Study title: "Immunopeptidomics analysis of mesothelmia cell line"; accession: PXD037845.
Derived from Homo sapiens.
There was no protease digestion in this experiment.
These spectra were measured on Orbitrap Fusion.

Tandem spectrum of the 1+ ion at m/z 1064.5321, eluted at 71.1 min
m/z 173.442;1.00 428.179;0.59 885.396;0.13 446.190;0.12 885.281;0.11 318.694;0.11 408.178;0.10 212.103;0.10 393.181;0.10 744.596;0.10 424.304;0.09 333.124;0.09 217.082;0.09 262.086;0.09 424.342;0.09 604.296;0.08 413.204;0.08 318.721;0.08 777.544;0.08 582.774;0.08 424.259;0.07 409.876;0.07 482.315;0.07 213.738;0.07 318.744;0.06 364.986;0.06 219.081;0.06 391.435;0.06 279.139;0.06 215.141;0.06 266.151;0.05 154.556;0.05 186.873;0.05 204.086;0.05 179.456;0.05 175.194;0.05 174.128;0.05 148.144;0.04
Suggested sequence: SEQTILNM[Oxidation]I
Match confidence: 99%
Mods: oxidation on M8
Monoisotopic mass: 1063.5220 Da
Mass error: +2.7 ppm
Intensity explained: 23%
Bond coverage: 4 of 8
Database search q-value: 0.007
From protein: Cyclin-T1 (CCNT1, O60563)
Residues whose order the peaks leave open: S1-E2, Q3-T4, M8-I9
Peak annotations: b4-H2O = 428.18; b4 = 446.19; y3 = 393.18; b2 = 217.08; y2 = 279.14; y2-CH4SO = 215.14